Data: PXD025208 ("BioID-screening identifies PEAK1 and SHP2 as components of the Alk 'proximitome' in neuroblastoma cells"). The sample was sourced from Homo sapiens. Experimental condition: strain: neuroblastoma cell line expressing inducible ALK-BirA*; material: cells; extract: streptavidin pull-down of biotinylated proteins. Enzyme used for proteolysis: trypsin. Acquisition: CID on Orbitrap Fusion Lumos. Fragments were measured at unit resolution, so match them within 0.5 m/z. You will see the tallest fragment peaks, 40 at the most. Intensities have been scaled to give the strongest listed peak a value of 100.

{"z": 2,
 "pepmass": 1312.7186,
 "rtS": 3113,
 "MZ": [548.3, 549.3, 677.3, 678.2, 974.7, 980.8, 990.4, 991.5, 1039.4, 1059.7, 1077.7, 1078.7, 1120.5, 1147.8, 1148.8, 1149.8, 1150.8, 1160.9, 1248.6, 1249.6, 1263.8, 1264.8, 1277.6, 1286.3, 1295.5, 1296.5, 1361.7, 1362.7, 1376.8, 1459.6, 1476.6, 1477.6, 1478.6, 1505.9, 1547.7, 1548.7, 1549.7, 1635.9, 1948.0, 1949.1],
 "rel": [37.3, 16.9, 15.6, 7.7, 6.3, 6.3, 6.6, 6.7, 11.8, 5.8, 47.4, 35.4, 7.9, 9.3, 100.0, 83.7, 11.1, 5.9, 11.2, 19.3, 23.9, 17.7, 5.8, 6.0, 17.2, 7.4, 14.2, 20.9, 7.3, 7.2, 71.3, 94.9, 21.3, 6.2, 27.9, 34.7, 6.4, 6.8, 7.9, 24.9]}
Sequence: [TMTpro]-NEEPSEEEIDAPK[TMTpro]PK[TMTpro]
Conf.: secure, 99%
PTMs: a TMTpro tag on the N-terminus, a TMTpro tag on K13 and a TMTpro tag on K15
Elemental formula: C96[13C]21H189N21[15N]6O39
Calculated mass: 2623.4163 Da
Species: Homo sapiens
Measured neutral mass: 2623.423 Da
Order not shown by the fragments: N1-E3, P4-E6, K13-K15
Ions assigned:
548.3: y2 or b2
677.3: b3
678.2: b3 M+1
974.7: y12++
980.8: y3
990.4: b6
1039.4: y13++ or b13++
1059.7: y4-H2O
1077.7: y4
1078.7: y4 M+1
1148.8: y5
1149.8: y5 M+1
1248.6: b8
1263.8: y6
1264.8: y6 M+1
1361.7: b9
1376.8: y7
1459.6: b10-NH3
1476.6: b10
1505.9: y8
1547.7: b11
1948.0: y12